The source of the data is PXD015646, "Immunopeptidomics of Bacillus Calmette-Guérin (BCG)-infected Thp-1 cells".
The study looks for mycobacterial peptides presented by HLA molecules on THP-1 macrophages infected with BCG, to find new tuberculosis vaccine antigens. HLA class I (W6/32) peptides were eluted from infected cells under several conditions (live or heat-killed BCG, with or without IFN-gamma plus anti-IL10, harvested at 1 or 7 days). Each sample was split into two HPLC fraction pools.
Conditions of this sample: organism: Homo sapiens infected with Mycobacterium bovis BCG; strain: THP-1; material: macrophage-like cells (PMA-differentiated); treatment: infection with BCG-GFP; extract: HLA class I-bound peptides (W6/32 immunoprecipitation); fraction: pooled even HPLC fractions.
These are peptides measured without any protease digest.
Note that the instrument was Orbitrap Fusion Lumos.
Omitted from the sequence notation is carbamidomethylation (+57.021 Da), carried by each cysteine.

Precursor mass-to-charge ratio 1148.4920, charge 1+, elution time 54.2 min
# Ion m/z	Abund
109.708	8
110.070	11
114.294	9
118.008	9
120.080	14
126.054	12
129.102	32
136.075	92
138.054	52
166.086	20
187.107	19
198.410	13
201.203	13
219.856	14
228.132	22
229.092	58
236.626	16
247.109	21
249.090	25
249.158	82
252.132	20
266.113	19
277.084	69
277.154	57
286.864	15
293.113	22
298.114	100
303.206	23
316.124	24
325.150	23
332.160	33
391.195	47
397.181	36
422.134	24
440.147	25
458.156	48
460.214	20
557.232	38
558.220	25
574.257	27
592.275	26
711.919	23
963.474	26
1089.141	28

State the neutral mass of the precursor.
1147.485 Da, from (m/z − 1.00728) × 1.

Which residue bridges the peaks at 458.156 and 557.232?
Here the gap is 99.076, a match for valine (V) with its residue mass of 99.068.

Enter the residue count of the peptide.
Length: 9 residues.

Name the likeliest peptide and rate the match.
* YLNNSVM[+15.9949]EY (firm)

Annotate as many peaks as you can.
298.114 NNS-H2O internal
136.075 immonium Y
249.158 a2
277.154 b2
458.156 y3
391.195 b3
557.232 y4
574.257 b5-H2O
592.275 b5
440.147 y3-H2O
316.124 NNS internal
293.113 y2-H2O

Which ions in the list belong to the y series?
y3 and y4.

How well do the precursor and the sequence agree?
Calculation gives m/z 1148.4929, hence an error of -0.7 ppm.

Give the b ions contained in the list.
b2, b3 and b5.

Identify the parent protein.
Cyclin-H (CCNH, P51946, Homo sapiens), residues 91 to 99.